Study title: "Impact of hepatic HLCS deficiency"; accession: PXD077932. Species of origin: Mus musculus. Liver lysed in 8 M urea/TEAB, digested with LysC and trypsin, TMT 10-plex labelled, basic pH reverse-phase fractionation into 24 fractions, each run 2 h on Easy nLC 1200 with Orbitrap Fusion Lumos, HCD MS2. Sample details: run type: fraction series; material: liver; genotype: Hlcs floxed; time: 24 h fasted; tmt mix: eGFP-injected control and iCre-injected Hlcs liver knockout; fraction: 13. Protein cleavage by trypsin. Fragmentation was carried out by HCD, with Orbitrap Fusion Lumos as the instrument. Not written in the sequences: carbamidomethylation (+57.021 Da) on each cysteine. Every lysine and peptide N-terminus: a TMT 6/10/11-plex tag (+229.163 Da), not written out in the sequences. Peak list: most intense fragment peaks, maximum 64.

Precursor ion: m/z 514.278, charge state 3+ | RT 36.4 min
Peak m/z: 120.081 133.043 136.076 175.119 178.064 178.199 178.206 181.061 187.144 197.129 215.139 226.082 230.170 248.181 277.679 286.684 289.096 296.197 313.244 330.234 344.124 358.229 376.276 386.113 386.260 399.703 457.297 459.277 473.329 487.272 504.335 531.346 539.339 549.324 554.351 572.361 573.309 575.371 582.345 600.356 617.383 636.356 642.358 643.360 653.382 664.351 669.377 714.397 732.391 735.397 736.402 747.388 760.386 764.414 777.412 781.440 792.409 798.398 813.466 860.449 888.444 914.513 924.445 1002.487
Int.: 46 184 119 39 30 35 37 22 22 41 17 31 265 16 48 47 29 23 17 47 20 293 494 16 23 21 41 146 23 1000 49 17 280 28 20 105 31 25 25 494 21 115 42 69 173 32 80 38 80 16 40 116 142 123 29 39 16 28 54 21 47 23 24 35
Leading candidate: QEICQNYK, near certain, 99%
Backbone bonds with an ion: 7 of 7
Observed mass: 1539.812 Da
Residues the ladder does not order: none
Matched peaks: imm C(cam) at 133.043; imm Y at 136.076; cleaved tag at 230.170; int CQ at 289.096; a1 at 330.234; b1 at 358.229; y1 at 376.276; a2 at 459.277; b2 at 487.272; y2 at 539.339; a3 at 572.361; b3-H2O at 582.345; b3 at 600.356; y3-NH3 at 636.356; y3 at 653.382; a4 at 732.391; b4 at 760.386; y4-NH3 at 764.414; y4 at 781.440; a5 at 860.449; b5 at 888.444; y5-NH3 at 924.445; b6 at 1002.487